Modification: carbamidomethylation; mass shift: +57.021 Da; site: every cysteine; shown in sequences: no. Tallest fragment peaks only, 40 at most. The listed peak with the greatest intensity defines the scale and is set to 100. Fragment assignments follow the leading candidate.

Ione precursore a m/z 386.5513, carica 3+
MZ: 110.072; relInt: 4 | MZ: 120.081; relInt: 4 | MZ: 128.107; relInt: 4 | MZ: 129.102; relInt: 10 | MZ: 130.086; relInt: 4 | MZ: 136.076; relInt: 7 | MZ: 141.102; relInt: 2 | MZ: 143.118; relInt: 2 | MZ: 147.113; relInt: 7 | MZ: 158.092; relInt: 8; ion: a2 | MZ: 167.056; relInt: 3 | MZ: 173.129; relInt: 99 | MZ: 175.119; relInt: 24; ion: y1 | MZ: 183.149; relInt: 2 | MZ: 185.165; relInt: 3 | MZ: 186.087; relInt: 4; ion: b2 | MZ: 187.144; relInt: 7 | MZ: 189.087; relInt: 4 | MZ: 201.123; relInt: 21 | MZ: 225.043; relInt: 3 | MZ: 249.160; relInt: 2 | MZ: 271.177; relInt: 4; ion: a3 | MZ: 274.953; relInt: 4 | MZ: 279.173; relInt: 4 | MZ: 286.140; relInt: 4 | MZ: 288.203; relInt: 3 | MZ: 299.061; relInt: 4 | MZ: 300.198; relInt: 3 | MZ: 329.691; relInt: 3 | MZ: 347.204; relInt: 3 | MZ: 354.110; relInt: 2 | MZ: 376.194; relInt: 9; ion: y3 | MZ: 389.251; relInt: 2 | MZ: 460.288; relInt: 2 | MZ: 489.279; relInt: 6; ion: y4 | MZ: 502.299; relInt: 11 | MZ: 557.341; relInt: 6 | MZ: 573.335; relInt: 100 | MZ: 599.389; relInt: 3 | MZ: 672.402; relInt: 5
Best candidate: NALQK(gg)LSNR
Estimated probability: 90%
Mass error: +0.7 ppm
Explained intensity: 14%
From protein: COP9 signalosome complex subunit 6 (A0A0F7SXN4)
Species: Phaffia rhodozyma

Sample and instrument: Organism of origin: Phaffia rhodozyma. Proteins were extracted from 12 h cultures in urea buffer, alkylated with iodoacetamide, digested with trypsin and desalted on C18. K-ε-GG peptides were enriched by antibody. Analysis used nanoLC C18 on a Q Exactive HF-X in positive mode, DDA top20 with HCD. Experimental condition: strain: CBS 6938; genotype: wild type; material: cells; time: 12 h culture; extract: K-ε-GG ubiquitin remnant peptide enrichment. For digestion, trypsin was used. Setup: Q Exactive HF-X, HCD.